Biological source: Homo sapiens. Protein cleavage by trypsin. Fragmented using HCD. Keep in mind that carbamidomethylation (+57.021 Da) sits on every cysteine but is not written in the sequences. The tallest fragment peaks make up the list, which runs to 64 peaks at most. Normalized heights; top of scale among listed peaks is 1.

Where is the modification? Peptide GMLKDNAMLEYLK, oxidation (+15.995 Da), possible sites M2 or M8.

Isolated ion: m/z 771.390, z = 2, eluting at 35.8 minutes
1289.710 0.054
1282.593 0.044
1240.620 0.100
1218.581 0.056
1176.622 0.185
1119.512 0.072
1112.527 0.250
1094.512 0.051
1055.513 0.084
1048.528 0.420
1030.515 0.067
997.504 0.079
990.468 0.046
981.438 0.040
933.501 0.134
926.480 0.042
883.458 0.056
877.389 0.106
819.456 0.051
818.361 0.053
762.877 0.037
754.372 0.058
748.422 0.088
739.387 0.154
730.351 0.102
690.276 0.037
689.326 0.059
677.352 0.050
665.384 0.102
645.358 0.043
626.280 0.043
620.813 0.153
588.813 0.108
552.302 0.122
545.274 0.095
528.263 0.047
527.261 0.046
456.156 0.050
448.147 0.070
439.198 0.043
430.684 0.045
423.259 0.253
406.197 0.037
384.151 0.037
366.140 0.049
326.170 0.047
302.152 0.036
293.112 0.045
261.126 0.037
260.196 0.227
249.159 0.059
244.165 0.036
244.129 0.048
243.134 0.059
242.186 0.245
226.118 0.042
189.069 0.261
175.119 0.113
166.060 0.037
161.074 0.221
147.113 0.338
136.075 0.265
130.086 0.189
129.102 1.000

M8 is the site: GMLKDNAM[Oxidation]LEYLK. Take b2 at 189.069, y10^2 at 620.813 and y9 at 1112.527: this evidence fits M8 and not M2.

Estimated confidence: very strong, 99%
Fragment annotation:
129.102 → y1-H2O
130.086 → y1-NH3
136.075 → imm(Y)
147.113 → y1
161.074 → a2
189.069 → b2
242.186 → y2-H2O
243.134 → int(LE)
244.129 → int(KD)
260.196 → y2
261.126 → int(M[Oxidation]L)
293.112 → int(EY)
302.152 → b3
406.197 → int(LEY)
423.259 → y3
430.684 → b8-NH3^2
439.198 → b8^2
448.147 → int(DNAM[Oxidation])
527.261 → b5-H2O
545.274 → b5
552.302 → y4
588.813 → y10-CH4SO^2
620.813 → y10^2
645.358 → y11-CH4SO^2
665.384 → y5
677.352 → y11^2
689.326 → b12-H2O^2
730.351 → b7
739.387 → precursor-CH4SO^2
748.422 → y6-CH4SO
762.877 → precursor-NH3^2
819.456 → y7-CH4SO
877.389 → b8
883.458 → y7
926.480 → b9-CH4SO
933.501 → y8-CH4SO
990.468 → b9
997.504 → y8
1048.528 → y9-CH4SO
1055.513 → b10-CH4SO
1094.512 → y9-H2O
1112.527 → y9
1119.512 → b10
1176.622 → y10-CH4SO
1218.581 → b11-CH4SO
1240.620 → y10
1289.710 → y11-CH4SO